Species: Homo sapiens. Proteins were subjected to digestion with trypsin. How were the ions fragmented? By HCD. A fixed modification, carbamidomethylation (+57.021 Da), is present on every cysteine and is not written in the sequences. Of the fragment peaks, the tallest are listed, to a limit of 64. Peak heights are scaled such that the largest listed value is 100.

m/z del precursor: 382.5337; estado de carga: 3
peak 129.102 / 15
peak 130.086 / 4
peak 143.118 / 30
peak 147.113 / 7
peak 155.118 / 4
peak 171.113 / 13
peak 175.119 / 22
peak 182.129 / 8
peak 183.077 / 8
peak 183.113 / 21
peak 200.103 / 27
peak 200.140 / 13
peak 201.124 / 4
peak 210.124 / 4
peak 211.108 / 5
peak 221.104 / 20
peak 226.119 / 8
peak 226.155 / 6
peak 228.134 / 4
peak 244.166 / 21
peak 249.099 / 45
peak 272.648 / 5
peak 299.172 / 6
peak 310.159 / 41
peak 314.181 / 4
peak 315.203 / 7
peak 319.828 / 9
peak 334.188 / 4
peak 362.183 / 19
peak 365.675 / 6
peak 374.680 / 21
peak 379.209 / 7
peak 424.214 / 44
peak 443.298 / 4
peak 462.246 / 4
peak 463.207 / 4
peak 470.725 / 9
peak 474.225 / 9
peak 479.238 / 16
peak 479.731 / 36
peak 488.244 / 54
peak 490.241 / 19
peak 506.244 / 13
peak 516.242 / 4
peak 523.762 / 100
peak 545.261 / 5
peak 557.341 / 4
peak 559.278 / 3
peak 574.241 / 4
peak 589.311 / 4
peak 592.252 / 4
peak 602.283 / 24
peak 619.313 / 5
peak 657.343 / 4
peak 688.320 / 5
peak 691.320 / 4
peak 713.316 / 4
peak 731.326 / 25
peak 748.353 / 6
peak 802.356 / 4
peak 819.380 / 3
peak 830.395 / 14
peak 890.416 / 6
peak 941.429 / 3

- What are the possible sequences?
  {"VAQVEGACRR": "99%"}

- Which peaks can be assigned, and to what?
  a2 (143.118) | b2 (171.113) | y1 (175.119) | int(AQ) (200.103) | int(QV-CO) (200.140) | int(QV) (228.134) | b3 (299.172) | y5++ (310.159) | y6-H2O++ (365.675) | y6++ (374.680) | y7++ (424.214) | y3-NH3 (474.225) | y8-H2O++ (479.238) | y8-NH3++ (479.731) | y8++ (488.244) | y9++ (523.762) | y4-NH3 (545.261) | y5-NH3 (602.283) | y5 (619.313) | y6-NH3 (731.326) | y6 (748.353) | y7-NH3 (830.395)